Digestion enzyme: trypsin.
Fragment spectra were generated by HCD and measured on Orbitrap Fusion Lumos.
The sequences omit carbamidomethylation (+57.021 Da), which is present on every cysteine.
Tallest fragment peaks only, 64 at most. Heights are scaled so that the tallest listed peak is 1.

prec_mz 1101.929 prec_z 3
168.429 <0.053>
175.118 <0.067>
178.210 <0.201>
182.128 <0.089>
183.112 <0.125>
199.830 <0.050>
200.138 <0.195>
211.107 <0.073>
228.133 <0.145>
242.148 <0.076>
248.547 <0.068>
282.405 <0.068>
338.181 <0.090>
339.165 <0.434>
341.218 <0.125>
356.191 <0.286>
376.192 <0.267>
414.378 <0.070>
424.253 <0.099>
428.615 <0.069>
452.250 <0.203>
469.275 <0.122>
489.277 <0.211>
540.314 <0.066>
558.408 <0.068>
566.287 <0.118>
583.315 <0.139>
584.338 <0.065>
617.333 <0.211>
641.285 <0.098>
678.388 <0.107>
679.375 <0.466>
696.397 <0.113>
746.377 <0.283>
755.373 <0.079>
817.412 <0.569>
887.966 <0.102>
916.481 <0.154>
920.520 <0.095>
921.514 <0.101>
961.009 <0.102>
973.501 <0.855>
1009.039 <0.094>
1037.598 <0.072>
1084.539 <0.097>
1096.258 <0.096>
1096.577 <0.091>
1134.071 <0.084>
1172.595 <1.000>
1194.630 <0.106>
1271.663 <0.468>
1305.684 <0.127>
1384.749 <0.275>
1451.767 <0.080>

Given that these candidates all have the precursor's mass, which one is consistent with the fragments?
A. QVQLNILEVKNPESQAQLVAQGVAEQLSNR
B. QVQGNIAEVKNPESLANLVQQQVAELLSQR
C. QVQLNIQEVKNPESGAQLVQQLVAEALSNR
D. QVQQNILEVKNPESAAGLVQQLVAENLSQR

A, peptide QVQLNILEVKNPESQAQLVAQGVAEQLSNR. Count of matched b and y ions: 18 for A, 3 for B, 8 for C and 10 for D.

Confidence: confident, 99%
Ions assigned: 1172.595 (y11), 973.501 (y9), 817.412 (y7), 1271.663 (y12), 679.375 (b6-NH3), 339.165 (b3-NH3), 356.191 (b3), 746.377 (y6), 1384.749 (y13), 376.192 (y3), 489.277 (y4), 617.333 (y5), 452.250 (b4-NH3), 200.138 (a2), 916.481 (y8), 228.133 (b2), 583.315 (b5), 341.218 (int(VQL)), 469.275 (b4), 566.287 (b5-NH3), 696.397 (b6), 678.388 (b6-H2O), 1194.630 (b22²⁺), 887.966 (b16-NH3²⁺), 641.285 (int(PESQAQ)), 1084.539 (y10-NH3), 920.520 (b8-H2O), 338.181 (b3-H2O), 242.148 (int(QL)), 211.107 (b2-NH3), 1037.598 (b9), 175.118 (y1)